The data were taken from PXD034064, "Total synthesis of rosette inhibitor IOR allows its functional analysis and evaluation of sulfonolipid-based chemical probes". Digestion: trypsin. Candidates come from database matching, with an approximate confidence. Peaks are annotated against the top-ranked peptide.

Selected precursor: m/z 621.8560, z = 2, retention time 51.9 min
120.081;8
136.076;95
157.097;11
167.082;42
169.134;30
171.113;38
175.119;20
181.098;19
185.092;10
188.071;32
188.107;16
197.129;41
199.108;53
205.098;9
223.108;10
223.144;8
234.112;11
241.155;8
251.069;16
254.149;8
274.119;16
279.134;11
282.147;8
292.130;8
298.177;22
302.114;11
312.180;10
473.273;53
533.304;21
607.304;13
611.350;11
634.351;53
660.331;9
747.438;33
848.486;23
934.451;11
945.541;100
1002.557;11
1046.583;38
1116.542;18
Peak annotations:
ion	m/z
y1	175.119
y5	533.304
y6	634.351
y7	747.438
y8	848.486
y9	945.541
y9(2+)	473.273
y10	1046.583
b2	197.129
b3	298.177
a2	169.134
int PT-CO	171.113
int PT-H2O	181.098
int PT	199.108
Best candidate: VPTPTITGTISR
ID confidence: 99%
Elemental formula: C54H95N15O18
Calculated mass: 1241.6980 Da
Bond coverage: 7 of 11
Residues the ladder does not order: V1-P2, G8-S11